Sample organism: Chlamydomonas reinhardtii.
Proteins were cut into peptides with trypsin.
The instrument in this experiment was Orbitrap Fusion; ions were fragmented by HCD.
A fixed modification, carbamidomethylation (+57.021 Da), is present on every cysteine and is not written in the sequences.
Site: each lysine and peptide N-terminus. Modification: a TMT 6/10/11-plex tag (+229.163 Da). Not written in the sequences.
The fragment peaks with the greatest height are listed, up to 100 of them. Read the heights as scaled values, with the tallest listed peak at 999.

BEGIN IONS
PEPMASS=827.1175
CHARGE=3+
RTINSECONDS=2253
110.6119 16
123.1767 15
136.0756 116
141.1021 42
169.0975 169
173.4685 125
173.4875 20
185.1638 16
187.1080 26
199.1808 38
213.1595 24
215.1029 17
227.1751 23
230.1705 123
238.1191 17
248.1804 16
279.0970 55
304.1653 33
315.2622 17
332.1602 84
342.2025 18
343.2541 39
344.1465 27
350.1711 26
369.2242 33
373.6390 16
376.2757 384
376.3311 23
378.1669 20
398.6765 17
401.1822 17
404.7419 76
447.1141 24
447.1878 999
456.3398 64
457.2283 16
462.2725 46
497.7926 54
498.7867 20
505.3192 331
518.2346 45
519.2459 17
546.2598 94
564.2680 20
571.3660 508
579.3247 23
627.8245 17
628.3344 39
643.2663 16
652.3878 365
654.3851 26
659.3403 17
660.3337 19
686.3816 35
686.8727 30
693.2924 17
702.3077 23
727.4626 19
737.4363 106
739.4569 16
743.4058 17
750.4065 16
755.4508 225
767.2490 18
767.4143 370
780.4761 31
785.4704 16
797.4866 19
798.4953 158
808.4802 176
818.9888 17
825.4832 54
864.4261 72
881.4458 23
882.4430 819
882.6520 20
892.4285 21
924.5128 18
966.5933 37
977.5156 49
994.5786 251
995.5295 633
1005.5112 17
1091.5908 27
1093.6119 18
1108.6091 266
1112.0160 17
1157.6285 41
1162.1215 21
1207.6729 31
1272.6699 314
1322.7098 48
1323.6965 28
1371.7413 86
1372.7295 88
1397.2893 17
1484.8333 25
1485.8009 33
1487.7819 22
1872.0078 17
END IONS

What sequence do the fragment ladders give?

The 3+ precursor at m/z 827.1175 corresponds to a neutral mass of 2478.331 Da.

Series: y; read from: C-terminus; start: water plus a proton (19.018):
y1 376.2757: +357.2579 = K(+229.16)
y2 505.3192: +129.0435 = E
y3 652.3878: +147.0686 = F
y4 767.4143: +115.0265 = D
y5 882.4430: +115.0287 = D
y6 995.5295: +113.0865 = L/I
y7 1108.6091: +113.0796 = L/I
y8 1207.6729: +99.0638 = V
y9 1322.7098: +115.0369 = D
MH+ minus the last y ion: 1156.63 = a gap, left open

b fragments, read from the N-terminus, starting with one proton (1.007):
b1 343.2541: +342.2468 = L/I with the terminal +229.16
b2 456.3398: +113.0857 = L/I
b3 571.3660: +115.0262 = D
b5 755.4508: +184.0848 = perhaps P + S (order unknown)
b? 994.5786: +239.1278 = a gap, left open
b? 1272.6699: +278.0913 = perhaps D + Y, or F + M, or M + M(+15.99) (order unknown)
b? 1371.7413: +99.0714 = V
b? 1484.8333: +113.0920 = L/I

The complement of y 1322.7098 lies 163.06 from b 994.5786: Y

Partial sequence: LLD<184.0848><239.1278>YDVLLDDFEK. Mass does not tell L from I, so L stands for either.

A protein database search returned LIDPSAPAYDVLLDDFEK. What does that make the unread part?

184.0848 Da is PS, whose residues add up to 184.085.
239.1278 Da is APA, whose residues add up to 239.127.
Whole peptide: calculated 2478.330 Da, measured 2478.331.

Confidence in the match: 99%
Peak labels:
ion	m/z
y1+	376.2757
y2+	505.3192
y3+	652.3878
y4+	767.4143
y5+	882.4430
y6+	995.5295
y7+	1108.6091
y8+	1207.6729
y9+	1322.7098
b1+	343.2541
b2+	456.3398
b3+	571.3660
b5+	755.4508
b8+	994.5786
b10+	1272.6699
b11+	1371.7413
b12+	1484.8333
y5-H2O+	864.4261
y6-H2O+	977.5156
y7-NH3+	1091.5908
b5-H2O+	737.4363
b6-H2O+	808.4802
a1+	315.2622
AP-CO internal	141.1021
AP internal	169.0975
VL-CO internal	185.1638
DV-CO internal	187.1080
LL-CO internal	199.1808
VL internal	213.1595
DV internal	215.1029
LL internal	227.1751
YD internal	279.0970
PAY internal	332.1602
LLD internal	342.2025
LDD internal	344.1465
YDV internal	378.1669
PAYD internal	447.1878
LLDD internal	457.2283
PAYDV internal	546.2598
PAYDVL internal	659.3403
immonium Y	136.0756
intact tag	230.1705